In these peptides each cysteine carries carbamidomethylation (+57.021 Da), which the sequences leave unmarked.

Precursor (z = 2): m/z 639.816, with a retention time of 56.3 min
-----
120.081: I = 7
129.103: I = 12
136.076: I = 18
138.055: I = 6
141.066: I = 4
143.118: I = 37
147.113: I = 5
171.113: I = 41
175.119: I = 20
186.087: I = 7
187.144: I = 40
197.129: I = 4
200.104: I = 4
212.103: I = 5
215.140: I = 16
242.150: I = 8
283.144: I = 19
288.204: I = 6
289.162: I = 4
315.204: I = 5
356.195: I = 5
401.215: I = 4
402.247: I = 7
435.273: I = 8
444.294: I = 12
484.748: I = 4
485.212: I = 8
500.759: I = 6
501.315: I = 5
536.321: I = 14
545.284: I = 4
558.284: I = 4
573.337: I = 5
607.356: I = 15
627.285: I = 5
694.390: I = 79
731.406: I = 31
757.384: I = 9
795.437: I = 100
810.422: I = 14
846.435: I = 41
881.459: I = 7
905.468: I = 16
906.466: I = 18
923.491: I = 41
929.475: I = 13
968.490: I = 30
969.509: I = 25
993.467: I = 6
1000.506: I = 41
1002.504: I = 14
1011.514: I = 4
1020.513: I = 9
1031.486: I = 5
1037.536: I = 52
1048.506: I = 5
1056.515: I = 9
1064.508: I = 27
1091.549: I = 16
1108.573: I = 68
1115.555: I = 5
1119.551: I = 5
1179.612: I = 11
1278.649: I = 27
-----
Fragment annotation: 968.490 [y10], 175.119 [y1], 283.144 [a2], 136.076 [imm Y], 810.422 [y8], 881.459 [y9], 402.247 [y4], 120.081 [imm F], 501.315 [y5], 1115.555 [y11], 558.284 [y11(2+)], 289.162 [y3], 484.748 [y10(2+)]
Interpretation: YFSADGHVLGGR [probable]
Molecular formula: C57H83N17O17; Calculated monoisotopic mass: 1277.6153 Da; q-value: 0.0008; From protein: Uncharacterized protein (g.1936, A0A1B6ET50); Protein positions: 71-82; Residues whose order the peaks leave open: D5-H7

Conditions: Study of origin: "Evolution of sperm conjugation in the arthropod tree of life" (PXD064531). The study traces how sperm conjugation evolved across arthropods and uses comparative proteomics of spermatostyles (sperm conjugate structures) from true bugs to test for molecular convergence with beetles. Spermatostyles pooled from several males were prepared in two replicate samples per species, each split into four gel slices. Recorded for this sample: organism: Cuerna striata; material: spermatostyles (pooled from several males); extract: SDS-PAGE gel slice, in-gel tryptic digest; fraction: gel slice 2. The digestion used trypsin. Measured on Orbitrap Fusion Lumos.